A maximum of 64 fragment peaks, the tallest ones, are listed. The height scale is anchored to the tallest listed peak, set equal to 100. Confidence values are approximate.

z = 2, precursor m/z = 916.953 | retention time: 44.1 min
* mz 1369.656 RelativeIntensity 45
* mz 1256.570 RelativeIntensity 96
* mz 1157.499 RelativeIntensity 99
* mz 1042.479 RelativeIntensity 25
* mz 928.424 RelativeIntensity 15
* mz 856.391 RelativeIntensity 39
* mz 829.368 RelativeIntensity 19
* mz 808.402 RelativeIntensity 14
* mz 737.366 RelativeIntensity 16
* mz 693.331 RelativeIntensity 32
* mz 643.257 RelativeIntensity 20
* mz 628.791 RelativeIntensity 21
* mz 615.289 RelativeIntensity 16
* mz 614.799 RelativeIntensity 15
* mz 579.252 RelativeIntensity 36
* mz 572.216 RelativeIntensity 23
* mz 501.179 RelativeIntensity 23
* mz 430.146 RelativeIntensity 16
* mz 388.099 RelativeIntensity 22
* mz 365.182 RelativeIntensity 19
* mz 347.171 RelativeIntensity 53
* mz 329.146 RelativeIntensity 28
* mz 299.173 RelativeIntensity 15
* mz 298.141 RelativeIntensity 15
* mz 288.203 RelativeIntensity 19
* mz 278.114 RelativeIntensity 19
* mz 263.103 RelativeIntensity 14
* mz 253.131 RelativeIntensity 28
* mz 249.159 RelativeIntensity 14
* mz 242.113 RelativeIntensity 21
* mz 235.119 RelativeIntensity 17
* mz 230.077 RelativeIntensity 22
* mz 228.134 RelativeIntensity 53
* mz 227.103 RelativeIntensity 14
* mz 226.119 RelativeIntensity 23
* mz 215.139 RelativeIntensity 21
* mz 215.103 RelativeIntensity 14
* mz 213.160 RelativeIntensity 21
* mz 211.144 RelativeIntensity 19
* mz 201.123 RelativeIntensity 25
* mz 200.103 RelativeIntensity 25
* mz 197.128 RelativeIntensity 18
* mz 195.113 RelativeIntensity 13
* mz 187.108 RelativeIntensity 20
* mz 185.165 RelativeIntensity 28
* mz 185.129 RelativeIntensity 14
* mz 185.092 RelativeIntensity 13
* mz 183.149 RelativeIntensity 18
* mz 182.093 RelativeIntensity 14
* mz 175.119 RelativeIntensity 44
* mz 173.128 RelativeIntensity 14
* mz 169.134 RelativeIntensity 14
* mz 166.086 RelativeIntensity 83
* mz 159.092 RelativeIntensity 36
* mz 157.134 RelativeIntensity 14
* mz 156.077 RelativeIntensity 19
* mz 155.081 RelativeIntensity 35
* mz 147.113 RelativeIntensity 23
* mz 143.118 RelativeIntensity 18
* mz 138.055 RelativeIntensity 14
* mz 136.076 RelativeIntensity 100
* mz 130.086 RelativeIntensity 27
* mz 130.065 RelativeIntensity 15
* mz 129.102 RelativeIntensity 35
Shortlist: {"NDVVQHYWDVLVQAF": 0.99}
PTMs: none
Chemical formula: C86H121N21O24
Intensity explained: 43%
Bonds covered: 10 of 14
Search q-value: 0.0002
Source protein: Lysosome-associated membrane glycoprotein 2 (LAMP2, P13473)
Measured neutral mass: 1831.891 Da
Order taken from the database: N1-D2, V4-H6, Q13-A14
Explained peaks: 166.086: y1, 365.182: y3, 230.077: b2, 329.146: b3, 693.331: b6, 856.391: b7, 1042.479: b8, 1157.499: b9, 579.252: b9 2+, 1256.570: b10, 628.791: b10 2+, 1369.656: b11, 347.171: y3-H2O, 299.173: internal VQA, 136.076: immonium Y, 159.092: immonium W

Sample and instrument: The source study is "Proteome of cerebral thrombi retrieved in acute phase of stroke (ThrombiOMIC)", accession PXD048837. Source organism: Homo sapiens. Conditions of this sample: material: cerebral thrombus; clinical group: acute ischemic stroke with large vessel occlusion; treatment: mechanical thrombectomy; extract: gel portion 130-40 kDa, in-gel tryptic digest. The sample was digested using trypsin. The measurements used Q Exactive as the mass spectrometer and HCD for fragmentation.